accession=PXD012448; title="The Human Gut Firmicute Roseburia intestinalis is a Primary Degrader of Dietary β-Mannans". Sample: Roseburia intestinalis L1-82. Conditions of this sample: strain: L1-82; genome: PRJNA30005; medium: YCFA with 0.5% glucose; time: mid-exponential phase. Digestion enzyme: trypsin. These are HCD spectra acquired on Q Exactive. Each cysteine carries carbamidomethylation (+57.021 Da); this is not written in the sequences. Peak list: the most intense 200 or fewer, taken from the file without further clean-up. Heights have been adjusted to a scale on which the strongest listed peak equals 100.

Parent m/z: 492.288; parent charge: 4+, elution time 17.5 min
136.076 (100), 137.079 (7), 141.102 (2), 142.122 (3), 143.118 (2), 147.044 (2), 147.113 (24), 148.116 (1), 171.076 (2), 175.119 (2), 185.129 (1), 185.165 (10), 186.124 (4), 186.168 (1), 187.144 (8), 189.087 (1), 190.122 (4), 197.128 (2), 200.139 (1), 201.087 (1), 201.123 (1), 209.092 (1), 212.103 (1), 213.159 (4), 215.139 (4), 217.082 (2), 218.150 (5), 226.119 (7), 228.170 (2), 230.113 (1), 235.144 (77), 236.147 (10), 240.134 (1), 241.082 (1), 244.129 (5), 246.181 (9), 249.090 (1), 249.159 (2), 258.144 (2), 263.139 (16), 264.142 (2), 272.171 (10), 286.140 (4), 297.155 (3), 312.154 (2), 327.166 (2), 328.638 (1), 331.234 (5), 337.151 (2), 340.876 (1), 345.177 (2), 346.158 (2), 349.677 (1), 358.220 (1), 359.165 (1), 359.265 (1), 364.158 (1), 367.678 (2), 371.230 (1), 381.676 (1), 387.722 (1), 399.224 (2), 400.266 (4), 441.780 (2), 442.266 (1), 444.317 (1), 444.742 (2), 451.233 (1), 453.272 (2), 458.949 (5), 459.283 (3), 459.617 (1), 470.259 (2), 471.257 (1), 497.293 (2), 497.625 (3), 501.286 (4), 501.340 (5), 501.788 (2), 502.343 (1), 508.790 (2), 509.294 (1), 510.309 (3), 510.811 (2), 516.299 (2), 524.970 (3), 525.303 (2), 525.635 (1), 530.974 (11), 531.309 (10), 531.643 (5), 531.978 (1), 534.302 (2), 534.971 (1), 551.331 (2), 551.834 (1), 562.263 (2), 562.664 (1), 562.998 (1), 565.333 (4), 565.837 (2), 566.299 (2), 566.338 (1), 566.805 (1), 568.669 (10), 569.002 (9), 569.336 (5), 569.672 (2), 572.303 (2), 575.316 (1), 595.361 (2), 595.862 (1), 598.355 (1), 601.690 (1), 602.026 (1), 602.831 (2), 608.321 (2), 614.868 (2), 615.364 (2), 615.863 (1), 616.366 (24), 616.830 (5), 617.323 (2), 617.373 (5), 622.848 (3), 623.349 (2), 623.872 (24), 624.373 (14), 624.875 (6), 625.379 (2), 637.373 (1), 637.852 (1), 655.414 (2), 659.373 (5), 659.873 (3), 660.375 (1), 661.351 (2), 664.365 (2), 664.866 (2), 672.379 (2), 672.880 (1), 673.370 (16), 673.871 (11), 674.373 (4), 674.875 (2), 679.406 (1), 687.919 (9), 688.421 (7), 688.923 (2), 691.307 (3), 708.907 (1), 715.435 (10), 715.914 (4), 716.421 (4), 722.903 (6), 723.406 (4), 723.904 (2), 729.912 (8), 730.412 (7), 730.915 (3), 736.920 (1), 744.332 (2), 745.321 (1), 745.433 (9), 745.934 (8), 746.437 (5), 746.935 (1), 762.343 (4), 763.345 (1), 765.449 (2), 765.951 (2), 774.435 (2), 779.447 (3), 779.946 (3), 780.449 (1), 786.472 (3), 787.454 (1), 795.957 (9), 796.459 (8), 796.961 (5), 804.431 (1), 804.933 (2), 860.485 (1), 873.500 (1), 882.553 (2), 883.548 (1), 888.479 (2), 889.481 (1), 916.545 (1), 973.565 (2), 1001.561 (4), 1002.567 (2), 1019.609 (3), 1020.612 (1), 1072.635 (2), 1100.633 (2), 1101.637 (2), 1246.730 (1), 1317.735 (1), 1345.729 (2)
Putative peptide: YVITDKGGIHARPAGALVK
Probability: 99%
Modifications: none
Chemical formula: C89H148N26O24
Bonds covered: 14 of 18
Neutral mass: 1965.123 Da
Order not fixed by the main ion series: G8-I9, A11-R12, A14-A16
Assigned peaks: 147.113 is y1; 246.181 is y2; 359.265 is y3; 655.414 is y7; 882.553 is y9; 441.780 is y9(2+); 1019.609 is y10; 510.309 is y10(2+); 595.361 is y12(2+); 1246.730 is y13; 623.872 is y13(2+); 687.919 is y14(2+); 458.949 is y14(3+); 745.433 is y15(2+); 497.293 is y15(3+); 795.957 is y16(2+); 530.974 is y16(3+); 568.669 is y17(3+); 601.690 is y18(3+); 263.139 is b2; 470.259 is b13(3+); 804.431 is b16(2+); 228.170 is y2-H2O; 615.364 is y13-NH3(2+); 679.406 is y14-NH3(2+); 736.920 is y15-NH3(2+); 235.144 is a2; 185.129 is AL internal; 185.165 is VI-CO internal; 186.124 is KG internal; 187.144 is IT-CO internal; 189.087 is TD-CO internal; 197.128 is IT-H2O internal; 213.159 is VI internal; 215.139 is IT internal; 217.082 is TD internal; 226.119 is PAG internal; 244.129 is DK internal; 297.155 is PAGA internal; 327.166 is TDK-H2O internal; 345.177 is TDK internal; 136.076 is immonium Y; 137.079 is immonium Y isotope; 148.116 is y1 isotope; 186.168 is VI-CO internal isotope; 236.147 is a2 isotope; 264.142 is b2 isotope; 459.283 is y14(3+) isotope; 459.617 is y14(3+) 2nd isotope; 497.625 is y15(3+) isotope; 510.811 is y10(2+) isotope; 531.309 is y16(3+) isotope; 531.643 is y16(3+) 2nd isotope; 531.978 is y16(3+) 3rd isotope; 569.002 is y17(3+) isotope; 569.336 is y17(3+) 2nd isotope; 569.672 is y17(3+) 3rd isotope; 595.862 is y12(2+) isotope; 602.026 is y18(3+) isotope; 615.863 is y13-NH3(2+) isotope; 624.373 is y13(2+) isotope; 624.875 is y13(2+) 2nd isotope; 625.379 is y13(2+) 3rd isotope; 688.421 is y14(2+) isotope; 688.923 is y14(2+) 2nd isotope; 745.934 is y15(2+) isotope; 746.437 is y15(2+) 2nd isotope; 746.935 is y15(2+) 3rd isotope; 796.459 is y16(2+) isotope; 796.961 is y16(2+) 2nd isotope; 804.933 is b16(2+) isotope; 1020.612 is y10 isotope